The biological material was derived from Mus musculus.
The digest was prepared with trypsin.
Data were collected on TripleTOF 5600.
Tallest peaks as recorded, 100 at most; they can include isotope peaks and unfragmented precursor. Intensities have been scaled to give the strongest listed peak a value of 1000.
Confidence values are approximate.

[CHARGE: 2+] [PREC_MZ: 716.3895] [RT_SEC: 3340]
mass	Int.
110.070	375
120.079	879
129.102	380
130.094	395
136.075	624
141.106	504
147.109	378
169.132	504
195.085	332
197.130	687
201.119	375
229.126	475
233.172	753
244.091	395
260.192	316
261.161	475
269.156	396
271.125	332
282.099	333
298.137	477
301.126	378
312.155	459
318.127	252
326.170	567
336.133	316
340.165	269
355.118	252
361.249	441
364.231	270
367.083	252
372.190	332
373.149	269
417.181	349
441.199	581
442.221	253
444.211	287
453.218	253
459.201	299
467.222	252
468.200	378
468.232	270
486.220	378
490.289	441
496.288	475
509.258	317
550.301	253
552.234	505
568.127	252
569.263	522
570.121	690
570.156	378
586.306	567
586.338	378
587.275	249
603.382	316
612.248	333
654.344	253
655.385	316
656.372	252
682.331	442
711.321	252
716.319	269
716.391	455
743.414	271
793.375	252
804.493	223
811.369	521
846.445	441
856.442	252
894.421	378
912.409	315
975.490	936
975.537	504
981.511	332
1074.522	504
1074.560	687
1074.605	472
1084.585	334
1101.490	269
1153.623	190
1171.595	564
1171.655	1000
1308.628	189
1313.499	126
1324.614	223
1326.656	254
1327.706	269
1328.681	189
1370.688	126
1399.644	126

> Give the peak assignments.
y1 +K (147.109); y2 +L (260.192); y3 +T (361.249); y4 +E (490.289); y5 +L (603.382); y7 +DQ (846.445); y8 +E (975.490); y9 +V (1074.560); y10 +P (1171.595); y10++ (586.306); b2 +IF (261.161); y1-H2O (129.102); y5-NH3 (586.338); y10-H2O (1153.623); immonium F (120.079)

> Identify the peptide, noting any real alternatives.
* IFPVEDQLETLK (confidence 99%)

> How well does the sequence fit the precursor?
The computed m/z is 716.3901; the error is therefore -0.9 ppm.